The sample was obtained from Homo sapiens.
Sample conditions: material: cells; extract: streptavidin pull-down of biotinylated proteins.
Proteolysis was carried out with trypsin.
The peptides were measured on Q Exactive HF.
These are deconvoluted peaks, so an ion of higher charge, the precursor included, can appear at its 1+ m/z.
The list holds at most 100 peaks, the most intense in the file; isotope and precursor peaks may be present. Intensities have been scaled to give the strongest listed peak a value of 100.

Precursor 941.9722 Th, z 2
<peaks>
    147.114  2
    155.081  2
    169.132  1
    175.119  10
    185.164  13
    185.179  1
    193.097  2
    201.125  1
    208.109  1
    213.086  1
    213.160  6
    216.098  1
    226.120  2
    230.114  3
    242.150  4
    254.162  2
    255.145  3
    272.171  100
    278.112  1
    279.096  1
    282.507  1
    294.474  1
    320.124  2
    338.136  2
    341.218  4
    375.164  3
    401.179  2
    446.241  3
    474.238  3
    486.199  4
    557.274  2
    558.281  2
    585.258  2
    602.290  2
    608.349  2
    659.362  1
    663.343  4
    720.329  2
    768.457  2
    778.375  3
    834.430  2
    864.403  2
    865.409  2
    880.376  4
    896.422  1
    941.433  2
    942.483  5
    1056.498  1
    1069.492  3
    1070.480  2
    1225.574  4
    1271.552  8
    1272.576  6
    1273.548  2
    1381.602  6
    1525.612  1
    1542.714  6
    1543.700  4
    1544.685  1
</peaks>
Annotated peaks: 155.081 is internal PG, 175.119 is y1, 185.164 is a2, 213.086 is internal DP, 213.160 is b2, 226.120 is internal QP, 242.150 is internal IQ, 254.162 is y2-H2O, 255.145 is y2-NH3, 272.171 is y2, 278.112 is internal GYG, 279.096 is internal YD, 341.218 is b3, 375.164 is internal PGYG, 474.238 is internal PGYGV, 602.290 is internal PGYGVQ, 663.343 is y5, 778.375 is y6, 1069.492 is y8, 1225.574 is y10, 1542.714 is y13
Candidate sequences: {"VIQPGYGVQYDYLDPR": "near certain"}
Formula: C87H127N21O26
Error: +2.0 ppm
Share of listed intensity explained: 66%
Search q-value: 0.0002